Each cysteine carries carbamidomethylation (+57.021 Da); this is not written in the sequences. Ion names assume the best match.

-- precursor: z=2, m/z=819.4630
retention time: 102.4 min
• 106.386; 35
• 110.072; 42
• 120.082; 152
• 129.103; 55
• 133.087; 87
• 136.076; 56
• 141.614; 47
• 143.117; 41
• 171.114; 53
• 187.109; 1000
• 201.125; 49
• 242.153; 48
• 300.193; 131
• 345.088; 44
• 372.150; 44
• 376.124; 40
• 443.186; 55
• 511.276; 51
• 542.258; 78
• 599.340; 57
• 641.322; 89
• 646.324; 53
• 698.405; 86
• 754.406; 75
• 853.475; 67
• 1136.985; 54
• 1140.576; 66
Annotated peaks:
m/z 143.117: internal AV-CO
m/z 171.114: internal AV
m/z 187.109: y_2+
m/z 201.125: internal VT
m/z 300.193: y_3+
m/z 372.150: b_5+
m/z 443.186: b_6+
m/z 542.258: b_7+
m/z 641.322: b_8+
m/z 754.406: b_9+
m/z 853.475: b_10+
Putative peptide: GGDAAAVVLVTDVAVLPA, highly likely, 90%
Chemical formula: C73H124N18O24
Calculated monoisotopic mass: 1636.9036 Da
Precursor error: +4.8 ppm
Protein match: Anamorsin homolog (Mp_5g14280, A0AAF6BI97)
Protein's organism: Marchantia polymorpha
Order not fixed by the main ion series: G1-A5, T11-V15, P17-A18

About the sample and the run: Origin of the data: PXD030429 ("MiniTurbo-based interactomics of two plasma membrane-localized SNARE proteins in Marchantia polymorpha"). Organism of origin: Marchantia polymorpha. The peptides result from digestion with trypsin. Peptides were fragmented with HCD and the spectra were recorded on Q Exactive.